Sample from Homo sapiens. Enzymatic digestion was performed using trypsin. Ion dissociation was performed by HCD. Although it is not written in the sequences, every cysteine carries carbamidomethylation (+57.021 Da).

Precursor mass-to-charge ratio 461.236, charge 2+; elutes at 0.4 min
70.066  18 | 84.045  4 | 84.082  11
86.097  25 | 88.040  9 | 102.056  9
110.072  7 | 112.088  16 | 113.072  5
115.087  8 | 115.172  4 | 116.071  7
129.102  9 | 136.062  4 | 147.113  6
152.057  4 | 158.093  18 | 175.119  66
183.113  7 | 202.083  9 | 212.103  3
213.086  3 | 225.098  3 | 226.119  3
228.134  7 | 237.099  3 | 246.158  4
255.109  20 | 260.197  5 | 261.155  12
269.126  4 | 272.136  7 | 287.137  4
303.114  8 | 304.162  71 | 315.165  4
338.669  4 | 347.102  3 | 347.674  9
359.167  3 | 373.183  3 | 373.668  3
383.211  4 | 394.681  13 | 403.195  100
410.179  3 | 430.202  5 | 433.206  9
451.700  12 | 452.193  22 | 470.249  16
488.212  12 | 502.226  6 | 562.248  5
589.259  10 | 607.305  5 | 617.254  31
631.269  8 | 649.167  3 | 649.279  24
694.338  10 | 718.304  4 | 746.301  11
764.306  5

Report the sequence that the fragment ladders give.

Charge 2+ and m/z 461.236 put the neutral mass of the precursor at 920.457 Da.

y-ion ladder, read starting at the C-terminus, from H2O plus a proton (19.018):
y1 175.119: +156.101 = R
y2 246.158: +71.039 = A
y3 383.211: +137.053 = H
y4 470.249: +87.038 = S
y5 607.305: +137.056 = H
y6 694.338: +87.033 = S
End of the y ladder to MH+: 227.13 = a gap consistent with A + R, or L/I + N, or Q + V

Starting from a proton (1.007), the b series reads from the N-terminus:
b2 228.134: +227.127 = a gap consistent with A + R, or L/I + N, or Q + V
b3 315.165: +87.031 = S

Sequence with mass gaps: (227.127 Da)SHSHAR.

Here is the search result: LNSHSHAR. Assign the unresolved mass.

Gap 227.127 -> LN (227.127)
Calculated mass 920.458 Da; observed 920.457 Da.

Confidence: 0.99
Explained peaks:
  304.16 y5²⁺
  175.12 y1
  86.10 imm(L/I)
  158.09 y1-NH3
  112.09 imm(R-NH3)
  470.25 y4
  694.34 y6
  347.67 y6²⁺
  110.07 imm(H)
  228.13 b2
  607.31 y5
  383.21 y3
  315.17 b3
  246.16 y2
  338.67 y6-H2O²⁺
Further peaks fit a co-eluting peptide: DRSEEER, charge 2, m/z 460.71; its peaks: b2 272.14, b3 359.17, y3 433.21, b4 488.21, y4 562.25, b5 617.25, y5 649.28, b6 746.30